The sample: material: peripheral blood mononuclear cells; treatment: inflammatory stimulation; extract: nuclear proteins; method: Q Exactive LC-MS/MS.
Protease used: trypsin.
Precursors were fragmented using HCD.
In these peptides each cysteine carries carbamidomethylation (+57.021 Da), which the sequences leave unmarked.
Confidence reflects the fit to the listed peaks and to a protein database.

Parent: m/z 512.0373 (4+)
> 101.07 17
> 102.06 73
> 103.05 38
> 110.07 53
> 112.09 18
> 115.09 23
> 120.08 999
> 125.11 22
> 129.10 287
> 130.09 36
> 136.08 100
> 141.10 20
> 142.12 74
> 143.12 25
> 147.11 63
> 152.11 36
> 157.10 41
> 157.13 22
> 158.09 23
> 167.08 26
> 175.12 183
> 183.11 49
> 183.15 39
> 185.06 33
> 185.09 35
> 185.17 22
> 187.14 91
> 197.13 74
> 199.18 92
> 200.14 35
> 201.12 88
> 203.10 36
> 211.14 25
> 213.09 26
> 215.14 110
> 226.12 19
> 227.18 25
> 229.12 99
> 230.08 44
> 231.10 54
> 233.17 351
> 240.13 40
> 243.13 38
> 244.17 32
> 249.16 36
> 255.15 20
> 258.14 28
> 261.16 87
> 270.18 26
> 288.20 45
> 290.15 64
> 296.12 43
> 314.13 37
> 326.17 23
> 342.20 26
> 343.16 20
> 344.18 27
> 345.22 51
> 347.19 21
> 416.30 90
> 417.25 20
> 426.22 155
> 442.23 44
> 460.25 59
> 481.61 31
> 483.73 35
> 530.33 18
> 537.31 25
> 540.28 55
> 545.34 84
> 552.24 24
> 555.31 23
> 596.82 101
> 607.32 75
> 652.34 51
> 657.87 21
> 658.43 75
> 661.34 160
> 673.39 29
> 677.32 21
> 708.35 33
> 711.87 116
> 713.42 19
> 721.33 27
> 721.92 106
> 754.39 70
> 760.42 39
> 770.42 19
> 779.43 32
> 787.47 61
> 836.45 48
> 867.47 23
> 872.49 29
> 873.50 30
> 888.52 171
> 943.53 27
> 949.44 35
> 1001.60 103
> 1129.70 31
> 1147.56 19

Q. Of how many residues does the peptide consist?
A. The peptide has 17 residues.

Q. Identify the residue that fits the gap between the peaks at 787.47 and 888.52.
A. The gap comes to 101.05. The residue that fits is threonine (T), residue mass 101.05.

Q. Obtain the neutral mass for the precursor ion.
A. 2044.120 Da, where the mass equals 4 times (m/z − 1.00728).

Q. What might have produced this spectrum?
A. FLIDNPSEKITEIELRK (very high, 99%)

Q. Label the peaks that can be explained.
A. 147.11 y1 +K, 416.30 y3 +LR, 545.34 y4 +E, 658.43 y5 +I, 787.47 y6 +E, 888.52 y7 +T, 1001.60 y8 +I, 1129.70 y9 +K, 673.39 y11²⁺ +SE, 721.92 y12²⁺ +P, 481.61 y12³⁺, 836.45 y14²⁺ +DN, 261.16 b2 +FL, 129.10 y1-H2O, 130.09 y1-NH3, 200.14 y3-NH3²⁺, 770.42 y13-NH3²⁺, 233.17 a2, 296.12 internal-PSE-H2O, 314.13 internal-PSE, 326.17 internal-ITE-H2O, 342.20 internal-LID, 343.16 internal-IDN, 344.18 internal-ITE, 442.23 internal-PSEK, 555.31 internal-PSEKI, 102.06 immonium E, 112.09 immonium R-NH3, 120.08 immonium F

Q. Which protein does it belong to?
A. Cleavage and polyadenylation specificity factor subunit 2 (CPSF2, Q9P2I0), residues 367 to 383.